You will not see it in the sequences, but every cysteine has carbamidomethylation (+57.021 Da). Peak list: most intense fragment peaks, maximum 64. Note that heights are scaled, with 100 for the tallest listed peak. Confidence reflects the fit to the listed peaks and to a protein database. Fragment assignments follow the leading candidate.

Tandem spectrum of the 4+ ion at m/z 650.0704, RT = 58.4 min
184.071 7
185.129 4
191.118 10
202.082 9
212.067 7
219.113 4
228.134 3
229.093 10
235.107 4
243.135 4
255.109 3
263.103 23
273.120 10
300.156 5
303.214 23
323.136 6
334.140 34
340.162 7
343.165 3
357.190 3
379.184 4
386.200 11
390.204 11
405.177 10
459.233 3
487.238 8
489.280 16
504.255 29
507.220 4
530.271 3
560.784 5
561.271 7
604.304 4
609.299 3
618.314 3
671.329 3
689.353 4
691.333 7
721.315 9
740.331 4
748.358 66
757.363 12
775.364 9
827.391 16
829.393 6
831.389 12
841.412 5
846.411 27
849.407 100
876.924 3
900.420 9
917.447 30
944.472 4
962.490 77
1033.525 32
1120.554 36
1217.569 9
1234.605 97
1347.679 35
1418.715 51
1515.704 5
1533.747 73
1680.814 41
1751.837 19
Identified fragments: int. NS-H2O (184.071); int. AI (185.129); int. AF-CO (191.118); int. NS (202.082); b2-NH3 (212.067); int. AF (219.113); int. IN (228.134); b2 (229.093); int. FD-CO (235.107); int. NSA-H2O (255.109); int. FD (263.103); int. NSA (273.120); int. DAI (300.156); y2 (303.214); int. AFD (334.140); b3-NH3 (340.162); b3 (357.190); b7-H2O²⁺ (379.184); int. AINS (386.200); int. AAFD (405.177); b9²⁺ (459.233); y4 (489.280); b4 (504.255); y11²⁺ (560.784); y5 (604.304); y12-NH3²⁺ (609.299); y6 (691.333); y7 (748.358); b7-H2O (757.363); b7 (775.364); b8-NH3 (829.393); y8-H2O (831.389); b8 (846.411); y8 (849.407); b9-NH3 (900.420); b9 (917.447); y9-H2O (944.472); y9 (962.490); y10 (1033.525); y11 (1120.554); y12-NH3 (1217.569); y12 (1234.605); y13 (1347.679); y14 (1418.715); y15 (1533.747); y16 (1680.814); y17 (1751.837)
Interpretation: NNKFPSSAAFDAINSALTGSDADRK
Conf.: very strong
Elemental formula: C110H173N33O40 | Theoretical neutral mass: 2596.2518 Da | Precursor mass error: +0.3 ppm | Share of listed intensity explained: 91% | Bond coverage: 19 of 24 | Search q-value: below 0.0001 | Protein match: SCP2 domain-containing protein (SMACR_06565, A0A8S8ZZZ9) | Location: 5-29 | Species: Sordaria macrospora | Measured neutral mass: 2596.252 Da | Order not shown by the fragments: P5-S7, A22-D23, R24-K25

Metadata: The sample was taken from Sordaria macrospora. The sample: strain: R19027 (wild type); genotype: wild type; genome: PRJNA391581; material: mycelium; time: 7 days; medium: BMM liquid medium; method: trypsin digestion, pH 8. Enzyme used for proteolysis: trypsin.